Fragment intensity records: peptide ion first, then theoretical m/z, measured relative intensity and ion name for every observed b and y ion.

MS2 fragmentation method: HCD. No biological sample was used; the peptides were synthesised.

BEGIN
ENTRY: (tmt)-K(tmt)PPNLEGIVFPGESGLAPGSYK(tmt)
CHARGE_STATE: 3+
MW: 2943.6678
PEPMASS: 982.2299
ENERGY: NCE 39
294.218; 1 b1++
342.744; 1 b2++
376.276; 14 y1
390.726; 4 y5++
426.245; 1 y6++
448.292; 10 b4++
504.834; 9 b5++
539.339; 9 y2
569.355; 24 b6++
587.428; 43 b1
597.866; 100 b7++
626.371; 7 y3
654.408; 66 b8++
683.393; 9 y4
696.372; 2 y12++
703.942; 34 b9++
777.476; 6 b10++
780.445; 77 y5
851.482; 17 y6
895.577; 2 b4
964.567; 2 y7
1008.661; 1 b5
1021.588; 4 y8
1108.620; 5 y9
1137.703; 2 b6
1194.725; 7 b7
1294.684; 2 y11
1307.809; 6 b8
1391.737; 9 y12
1406.877; 4 b9
1538.805; 1 y13
1553.946; 2 b10
END

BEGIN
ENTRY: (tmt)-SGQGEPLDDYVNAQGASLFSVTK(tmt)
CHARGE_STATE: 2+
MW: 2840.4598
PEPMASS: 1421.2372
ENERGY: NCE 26
376.276; 44 y1
477.323; 48 y2
502.282; 19 b3
559.304; 9 b4
576.392; 17 y3
663.424; 43 y4
688.346; 100 b5
810.492; 29 y5
898.483; 15 b7
923.576; 9 y6
1010.608; 21 y7
1013.510; 75 b8
1081.646; 9 y8
1128.537; 61 b9
1138.667; 24 y9
1266.725; 9 y10
1337.763; 11 y11
1390.669; 21 b11
1451.806; 18 y12
1504.712; 9 b12
1713.937; 7 y14
END

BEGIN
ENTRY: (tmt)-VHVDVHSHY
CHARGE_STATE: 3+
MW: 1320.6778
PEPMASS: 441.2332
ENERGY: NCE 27
182.081; 39 y1
233.652; 28 b2++
272.119; 13 y4++
283.187; 5 b3++
319.140; 26 y2
321.653; 20 y5++
329.239; 23 b1
340.700; 58 b4++
379.167; 4 y6++
406.172; 18 y3
428.701; 11 y7++
458.764; 16 b6++
466.298; 100 b2
502.280; 23 b7++
543.231; 22 y4
565.366; 6 b3
570.809; 13 b8++
642.299; 15 y5
680.393; 52 b4
757.326; 43 y6
779.461; 27 b5
856.395; 5 y7
916.520; 9 b6
END

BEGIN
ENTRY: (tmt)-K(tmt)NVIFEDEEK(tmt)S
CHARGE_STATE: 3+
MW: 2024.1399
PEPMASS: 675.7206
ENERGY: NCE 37
294.218; 8 b1++
351.239; 49 b2++
400.773; 100 b3++
457.315; 54 b4++
463.308; 23 y2
530.850; 18 b5++
587.428; 6 b1
592.350; 15 y3
595.371; 14 b6++
652.884; 28 b7++
701.471; 10 b2
717.406; 8 b8++
721.393; 20 y4
781.927; 5 b9++
800.539; 9 b3
836.420; 16 y5
913.624; 7 b4
965.462; 11 y6
1060.692; 2 b5
1112.531; 21 y7
1189.734; 2 b6
1225.615; 7 y8
1304.761; 4 b7
1438.726; 2 y10
END

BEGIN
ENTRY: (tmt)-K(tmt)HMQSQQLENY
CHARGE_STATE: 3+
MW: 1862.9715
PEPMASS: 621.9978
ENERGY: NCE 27
182.081; 24 y1
296.124; 31 y2
362.747; 2 b2++
425.167; 4 y3
428.267; 3 b3++
492.297; 7 b4++
535.813; 6 b5++
538.251; 2 y4
587.428; 2 b1
599.842; 31 b6++
663.871; 100 b7++
720.413; 63 b8++
784.935; 100 b9++
841.956; 30 b10++
END

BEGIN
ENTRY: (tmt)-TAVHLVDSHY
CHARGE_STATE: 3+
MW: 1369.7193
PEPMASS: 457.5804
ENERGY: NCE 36
182.081; 4 y1
319.140; 13 y2
319.695; 45 b4++
331.218; 9 b1
376.237; 11 b5++
402.255; 54 b2
406.172; 8 y3
425.771; 2 b6++
435.709; 1 y7++
483.285; 11 b7++
501.323; 100 b3
521.199; 6 y4
526.801; 1 b8++
620.267; 6 y5
638.382; 18 b4
733.352; 4 y6
751.466; 2 b5
965.562; 1 b7
END

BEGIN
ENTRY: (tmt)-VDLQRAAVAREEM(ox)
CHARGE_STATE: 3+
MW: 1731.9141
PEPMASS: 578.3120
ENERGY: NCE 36
166.053; 25 y1
329.239; 9 b1
421.258; 27 b5++
444.266; 100 b2
456.777; 3 b6++
492.295; 9 b7++
524.764; 2 y9++
541.830; 22 b8++
577.348; 18 b9++
645.335; 31 y11++
651.277; 6 y5
685.408; 9 b4
750.345; 5 y6
784.441; 3 b12++
821.382; 5 y7
892.419; 7 y8
END